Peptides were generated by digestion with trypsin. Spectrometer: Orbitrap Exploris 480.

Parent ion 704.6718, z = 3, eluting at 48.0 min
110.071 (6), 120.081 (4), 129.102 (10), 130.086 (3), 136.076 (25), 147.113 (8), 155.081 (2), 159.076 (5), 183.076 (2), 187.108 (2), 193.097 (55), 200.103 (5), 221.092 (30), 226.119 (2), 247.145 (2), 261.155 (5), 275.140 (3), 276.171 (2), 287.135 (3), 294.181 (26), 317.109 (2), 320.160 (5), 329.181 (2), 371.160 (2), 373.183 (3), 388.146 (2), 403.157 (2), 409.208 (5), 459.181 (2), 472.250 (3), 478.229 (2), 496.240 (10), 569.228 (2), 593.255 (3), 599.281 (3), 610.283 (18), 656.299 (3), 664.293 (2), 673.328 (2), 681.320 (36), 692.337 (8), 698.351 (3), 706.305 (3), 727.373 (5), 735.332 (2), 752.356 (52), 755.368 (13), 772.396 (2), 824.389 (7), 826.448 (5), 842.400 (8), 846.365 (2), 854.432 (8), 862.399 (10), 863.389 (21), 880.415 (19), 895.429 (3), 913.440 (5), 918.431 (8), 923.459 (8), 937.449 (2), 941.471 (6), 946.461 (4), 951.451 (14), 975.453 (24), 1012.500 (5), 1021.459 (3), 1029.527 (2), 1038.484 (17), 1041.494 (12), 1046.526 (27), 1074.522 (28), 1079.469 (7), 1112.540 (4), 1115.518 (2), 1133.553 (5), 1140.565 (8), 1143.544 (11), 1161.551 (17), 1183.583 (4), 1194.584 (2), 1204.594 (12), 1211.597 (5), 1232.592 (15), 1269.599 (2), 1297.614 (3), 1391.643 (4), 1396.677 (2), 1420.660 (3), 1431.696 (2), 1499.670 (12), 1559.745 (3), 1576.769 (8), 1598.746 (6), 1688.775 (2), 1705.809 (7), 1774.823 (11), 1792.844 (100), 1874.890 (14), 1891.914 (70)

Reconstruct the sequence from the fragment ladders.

The precursor at m/z 704.6718, charge 3+, has a neutral mass of 2110.994 Da.

y ions read from the C-terminal end; the starting point is water plus a proton (19.018):
y1 147.113: +128.095 = K
y2 294.181: +147.068 = F
y3 409.208: +115.027 = D
y4 496.240: +87.032 = S
y5 610.283: +114.043 = N
y6 681.320: +71.037 = A
y7 752.356: +71.036 = A
y8 880.415: +128.059 = Q
y9 951.451: +71.036 = A
y10 1038.484: +87.033 = S
y? 1194.584: +156.100 = a gap, perhaps R, or G + V
y? 1420.660: +226.076 = a gap, perhaps E + P
y? 1576.769: +156.109 = R
y? 1705.809: +129.040 = E
y? 1792.844: +87.035 = S
y? 1891.914: +99.070 = V
Remaining mass between the last y ion and MH+: 220.09 = a gap, perhaps G + Y

The b series goes from the N-terminus, and its starting value is a proton (1.007):
b2 221.092: +220.085 = a gap, perhaps G + Y
b3 320.160: +99.068 = V
b? 692.337: +372.177 = a mass that would fit W + W
b? 918.431: +226.094 = a gap, perhaps E + P
b? 975.453: +57.022 = G
b? 1074.522: +99.069 = V
b? 1161.551: +87.029 = S
b? 1232.592: +71.041 = A
b? 1431.696: +199.104 = a gap, perhaps A + Q

These singly charged ions give only part of the sequence: <220.085>VSER<226.094>GVSAQAANSDFK.

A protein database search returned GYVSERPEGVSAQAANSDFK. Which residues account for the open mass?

The gap of 220.085 is GY, calculated 220.085.
The gap of 226.094 is PE, calculated 226.095.
Its calculated mass is 2110.992 Da, and the precursor gives 2110.994.

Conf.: near certain, 99%
Matched peaks: 147.113 (y(1)); 294.181 (y(2)); 409.208 (y(3)); 496.240 (y(4)); 610.283 (y(5)); 681.320 (y(6)); 752.356 (y(7)); 880.415 (y(8)); 951.451 (y(9)); 1038.484 (y(10)); 1194.584 (y(12)); 1420.660 (y(14)); 1576.769 (y(15)); 1705.809 (y(16)); 1792.844 (y(17)); 1891.914 (y(18)); 946.461 (y(18)^2); 221.092 (b(2)); 320.160 (b(3)); 692.337 (b(6)); 918.431 (b(8)); 975.453 (b(9)); 1074.522 (b(10)); 1161.551 (b(11)); 1232.592 (b(12)); 1431.696 (b(14)); 129.102 (y(1)-H2O); 130.086 (y(1)-NH3); 276.171 (y(2)-H2O); 478.229 (y(4)-H2O); 593.255 (y(5)-NH3); 664.293 (y(6)-NH3); 735.332 (y(7)-NH3); 862.399 (y(8)-H2O); 863.389 (y(8)-NH3); 1021.459 (y(10)-NH3); 1559.745 (y(15)-NH3); 1688.775 (y(16)-NH3); 1774.823 (y(17)-H2O); 1874.890 (y(18)-NH3); 937.449 (y(18)-H2O^2); 1143.544 (b(11)-H2O); 1598.746 (b(16)-H2O); 193.097 (a(2)); 1046.526 (a(10)); 1133.553 (a(11)); 1204.594 (a(12)); 159.076 (internal-SA); 187.108 (internal-VS); 200.103 (internal-AQ); 287.135 (internal-SAQ); 317.109 (internal-NSD); 373.183 (internal-SER); 388.146 (internal-ANSD); 472.250 (internal-VSER); 120.081 (F immonium); 136.076 (Y immonium)